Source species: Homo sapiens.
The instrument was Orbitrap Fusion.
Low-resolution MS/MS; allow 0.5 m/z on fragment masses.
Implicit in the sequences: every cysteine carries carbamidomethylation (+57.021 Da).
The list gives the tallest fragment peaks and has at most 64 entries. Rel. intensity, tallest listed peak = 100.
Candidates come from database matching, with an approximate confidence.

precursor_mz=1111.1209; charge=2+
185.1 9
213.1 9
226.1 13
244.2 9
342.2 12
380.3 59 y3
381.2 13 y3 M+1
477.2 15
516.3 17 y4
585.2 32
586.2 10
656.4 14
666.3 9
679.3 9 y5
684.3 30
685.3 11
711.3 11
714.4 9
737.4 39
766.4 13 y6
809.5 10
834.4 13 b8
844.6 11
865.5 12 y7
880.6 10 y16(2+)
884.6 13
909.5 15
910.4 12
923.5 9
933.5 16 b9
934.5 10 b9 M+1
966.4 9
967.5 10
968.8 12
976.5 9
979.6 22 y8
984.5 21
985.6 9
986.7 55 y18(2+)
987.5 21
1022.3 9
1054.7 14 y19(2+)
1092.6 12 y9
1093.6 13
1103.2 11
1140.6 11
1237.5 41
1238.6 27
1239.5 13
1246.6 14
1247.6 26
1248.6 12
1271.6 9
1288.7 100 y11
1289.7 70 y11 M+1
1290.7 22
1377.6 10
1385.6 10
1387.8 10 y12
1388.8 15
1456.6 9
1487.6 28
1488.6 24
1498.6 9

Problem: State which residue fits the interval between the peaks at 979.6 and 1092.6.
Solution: Delta = 113.0; match: leucine or isoleucine (L/I) (residue mass 113.1).

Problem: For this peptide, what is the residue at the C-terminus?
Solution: Lysine [K].

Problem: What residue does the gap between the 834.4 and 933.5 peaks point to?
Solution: Peak-to-peak difference 99.1; matches valine (V), residue mass 99.1.

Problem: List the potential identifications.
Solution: {"LK[Label:13C(6)15N(2)]PDEGGEVPVLNVSYK[Label:13C(6)15N(2)]PQK[Label:13C(6)15N(2)]": 0.99}